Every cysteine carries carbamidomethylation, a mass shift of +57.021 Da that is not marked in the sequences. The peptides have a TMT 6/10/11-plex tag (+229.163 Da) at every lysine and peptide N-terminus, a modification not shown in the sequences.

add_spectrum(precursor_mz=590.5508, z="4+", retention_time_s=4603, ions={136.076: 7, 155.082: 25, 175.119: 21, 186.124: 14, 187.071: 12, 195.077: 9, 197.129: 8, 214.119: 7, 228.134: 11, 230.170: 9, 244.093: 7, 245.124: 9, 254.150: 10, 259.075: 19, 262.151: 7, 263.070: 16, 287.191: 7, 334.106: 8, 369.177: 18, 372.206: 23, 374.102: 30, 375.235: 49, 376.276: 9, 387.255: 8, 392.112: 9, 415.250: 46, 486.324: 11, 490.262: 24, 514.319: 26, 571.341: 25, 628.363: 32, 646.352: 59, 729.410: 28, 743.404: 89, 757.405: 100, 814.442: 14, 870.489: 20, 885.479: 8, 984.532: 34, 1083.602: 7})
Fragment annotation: 175.119 y1 +R, 262.151 y2 +S, 375.235 y3 +L, 490.262 y4 +D, 646.352 y6 +GV, 743.404 y7 +P, 372.206 y7(2+), 814.442 y8 +A, 885.479 y9 +A, 287.191 b1 +G, 415.250 b2 +Q, 514.319 b3 +V, 571.341 b4 +G, 628.363 b5 +G, 757.405 b6 +E, 870.489 b7 +I, 984.532 b8 +N, 1083.602 b9 +V, 245.124 y2-17, 387.255 a2, 486.324 a3, 729.410 a6, 155.082 internal PG, 186.124 internal NV-28, 187.071 internal GE, 214.119 internal NV, 228.134 internal QV, 244.093 internal GGE, 254.150 internal PGV, 263.070 internal M[Oxidation]D, 334.106 internal M[Oxidation]DA, 369.177 internal PGVD, 374.102 internal EM[Oxidation]D-18, 392.112 internal EM[Oxidation]D, 230.170 intact tag
Ranked matches:
#1 GQVGGEINVEM[Oxidation]DAAPGVDLSR	confident, 99%
Share of listed intensity explained: 94% | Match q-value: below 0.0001 | Protein match: Keratin, type I cytoskeletal 17 (KRT17, Q04695) | Position in protein: 231-251 | Protein's organism: Homo sapiens | Residues the ladder does not order: E10-D12, G16-V17

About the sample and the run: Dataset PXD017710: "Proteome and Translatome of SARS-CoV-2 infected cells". The sample under study is from Homo sapiens. The sample: run type: fraction series; material: cells; fraction: 2. The digestion used trypsin. Run on Q Exactive HF, fragmented with HCD.